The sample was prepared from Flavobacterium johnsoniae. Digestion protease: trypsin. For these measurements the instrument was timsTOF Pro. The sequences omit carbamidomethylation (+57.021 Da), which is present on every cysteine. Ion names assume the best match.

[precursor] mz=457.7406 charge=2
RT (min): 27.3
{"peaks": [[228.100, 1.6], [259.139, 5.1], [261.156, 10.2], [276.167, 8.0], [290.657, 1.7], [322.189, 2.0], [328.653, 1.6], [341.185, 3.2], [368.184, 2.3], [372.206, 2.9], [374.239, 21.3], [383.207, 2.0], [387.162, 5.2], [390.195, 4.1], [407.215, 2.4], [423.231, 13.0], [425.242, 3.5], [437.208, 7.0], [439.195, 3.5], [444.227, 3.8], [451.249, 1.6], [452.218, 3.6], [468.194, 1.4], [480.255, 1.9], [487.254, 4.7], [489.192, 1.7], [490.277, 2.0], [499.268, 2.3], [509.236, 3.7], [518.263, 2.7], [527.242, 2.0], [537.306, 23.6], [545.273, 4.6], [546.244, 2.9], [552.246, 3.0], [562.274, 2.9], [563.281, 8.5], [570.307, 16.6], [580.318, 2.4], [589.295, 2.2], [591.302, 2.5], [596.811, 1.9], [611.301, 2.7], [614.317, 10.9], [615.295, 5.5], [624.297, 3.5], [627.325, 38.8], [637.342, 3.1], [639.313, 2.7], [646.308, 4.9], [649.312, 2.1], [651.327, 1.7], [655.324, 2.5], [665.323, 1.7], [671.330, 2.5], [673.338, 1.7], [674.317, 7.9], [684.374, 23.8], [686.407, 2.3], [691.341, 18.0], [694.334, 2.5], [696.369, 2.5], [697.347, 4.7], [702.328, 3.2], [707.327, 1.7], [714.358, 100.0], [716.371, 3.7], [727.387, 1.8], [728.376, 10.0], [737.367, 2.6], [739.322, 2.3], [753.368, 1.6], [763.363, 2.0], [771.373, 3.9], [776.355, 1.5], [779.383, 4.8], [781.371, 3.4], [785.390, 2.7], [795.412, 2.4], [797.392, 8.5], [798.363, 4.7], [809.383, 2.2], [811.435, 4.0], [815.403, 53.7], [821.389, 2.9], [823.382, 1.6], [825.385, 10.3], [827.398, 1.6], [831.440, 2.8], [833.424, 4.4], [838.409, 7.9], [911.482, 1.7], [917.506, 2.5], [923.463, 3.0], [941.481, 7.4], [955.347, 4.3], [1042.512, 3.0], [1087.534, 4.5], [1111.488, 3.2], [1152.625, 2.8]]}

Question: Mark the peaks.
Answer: 259.14 [y2-NH3], 276.17 [y2], 423.23 [y3], 439.20 [int(SGFF)], 570.31 [y4], 627.33 [y5], 639.31 [b6], 714.36 [y6], 797.39 [y7-H2O], 815.40 [y7]

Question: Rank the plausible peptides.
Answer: VTSGFFTR (secure)

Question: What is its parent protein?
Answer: Phosphohydrolase (BKM63_00675, A0A1J7CD38), residues 300 to 307 (other genes whose proteins hold it: 1).